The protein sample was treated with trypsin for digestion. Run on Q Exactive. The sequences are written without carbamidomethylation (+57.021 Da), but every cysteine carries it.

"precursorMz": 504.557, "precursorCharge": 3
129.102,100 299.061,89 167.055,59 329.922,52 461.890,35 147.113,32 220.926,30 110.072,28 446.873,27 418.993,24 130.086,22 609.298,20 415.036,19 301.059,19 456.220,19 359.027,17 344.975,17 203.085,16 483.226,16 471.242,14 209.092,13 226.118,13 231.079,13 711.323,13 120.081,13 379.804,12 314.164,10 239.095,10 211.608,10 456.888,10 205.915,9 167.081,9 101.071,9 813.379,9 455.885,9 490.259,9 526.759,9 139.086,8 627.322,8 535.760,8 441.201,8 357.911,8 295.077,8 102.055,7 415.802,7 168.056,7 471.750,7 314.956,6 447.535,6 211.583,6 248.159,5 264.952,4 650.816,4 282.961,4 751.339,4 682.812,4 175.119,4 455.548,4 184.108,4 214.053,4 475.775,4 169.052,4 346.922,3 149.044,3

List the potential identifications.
{"M[Oxidation]M[Oxidation]FEKGEHNQTK": 0.99}

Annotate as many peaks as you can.
147.113: y1, 248.159: y2, 490.259: y4, 627.322: y5, 314.164: y5++, 813.379: y7, 471.242: y8++, 535.760: y9++, 609.298: y10++, 682.812: y11++, 455.548: y11+++, 295.077: b2, 129.102: y1-H2O, 130.086: y1-NH3, 526.759: y9-H2O++, 650.816: y11-CH4SO++, 231.079: b2-CH4SO, 483.226: precursor-CH4SO+++, 101.071: immonium Q, 102.055: immonium E, 110.072: immonium H, 120.081: immonium F